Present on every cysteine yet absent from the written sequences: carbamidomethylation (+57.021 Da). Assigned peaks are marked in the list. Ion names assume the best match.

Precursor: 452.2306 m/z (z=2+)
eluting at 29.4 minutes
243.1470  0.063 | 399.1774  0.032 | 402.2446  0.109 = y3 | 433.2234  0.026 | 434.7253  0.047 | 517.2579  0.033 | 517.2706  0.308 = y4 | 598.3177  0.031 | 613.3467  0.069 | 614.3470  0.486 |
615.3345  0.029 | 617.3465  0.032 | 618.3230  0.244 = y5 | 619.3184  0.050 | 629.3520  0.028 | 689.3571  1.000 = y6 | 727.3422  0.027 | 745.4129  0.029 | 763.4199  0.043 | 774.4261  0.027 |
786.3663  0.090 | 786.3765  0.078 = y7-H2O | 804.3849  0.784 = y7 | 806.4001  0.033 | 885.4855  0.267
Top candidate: VDATDNLR (almost certain, 99%)
Formula: C36H62N12O15; Mass error: +1.0 ppm; Share of listed intensity explained: 64%; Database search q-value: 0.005; Precursor neutral mass: 902.447 Da

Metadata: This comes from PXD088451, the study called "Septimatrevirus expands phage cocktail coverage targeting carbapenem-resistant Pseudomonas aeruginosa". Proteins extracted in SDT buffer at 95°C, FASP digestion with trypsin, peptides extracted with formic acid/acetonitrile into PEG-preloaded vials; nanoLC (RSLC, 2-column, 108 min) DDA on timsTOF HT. The proteins underwent trypsin digestion. Spectrometer: timsTOF HT.